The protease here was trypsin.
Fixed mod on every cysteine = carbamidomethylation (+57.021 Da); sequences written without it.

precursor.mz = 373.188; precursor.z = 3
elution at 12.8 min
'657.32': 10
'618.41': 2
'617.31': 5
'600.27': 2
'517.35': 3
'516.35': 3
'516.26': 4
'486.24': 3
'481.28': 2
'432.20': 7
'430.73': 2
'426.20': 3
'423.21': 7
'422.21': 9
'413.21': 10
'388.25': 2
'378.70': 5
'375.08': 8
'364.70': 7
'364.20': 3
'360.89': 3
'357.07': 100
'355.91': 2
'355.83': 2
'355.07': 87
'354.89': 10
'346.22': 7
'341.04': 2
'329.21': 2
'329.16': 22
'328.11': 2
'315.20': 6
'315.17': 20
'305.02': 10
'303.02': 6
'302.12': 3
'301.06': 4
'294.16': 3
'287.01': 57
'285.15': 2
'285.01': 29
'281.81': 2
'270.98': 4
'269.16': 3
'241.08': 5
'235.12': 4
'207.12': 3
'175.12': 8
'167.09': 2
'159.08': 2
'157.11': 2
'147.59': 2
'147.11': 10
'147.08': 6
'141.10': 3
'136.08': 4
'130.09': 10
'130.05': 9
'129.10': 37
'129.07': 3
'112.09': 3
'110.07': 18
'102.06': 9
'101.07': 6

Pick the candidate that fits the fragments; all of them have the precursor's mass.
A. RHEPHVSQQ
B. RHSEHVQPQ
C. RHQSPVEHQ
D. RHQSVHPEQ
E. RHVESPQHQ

RHEPHVSQQ, candidate A.

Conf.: 0.99
Fragment ions: {"y1 +Q": 147.08, "b2 +RH": 294.16, "b2²⁺": 147.59, "b3 +E": 423.21, "b5 +PH": 657.32, "b5²⁺": 329.16, "b6²⁺ +V": 378.70, "b7²⁺ +S": 422.21, "b8²⁺ +Q": 486.24, "y1-H2O": 129.07, "y1-NH3": 130.05, "b7-H2O²⁺": 413.21, "Imm-Q": 101.07, "Imm-E": 102.06, "Imm-H": 110.07, "Imm-R-NH3": 112.09}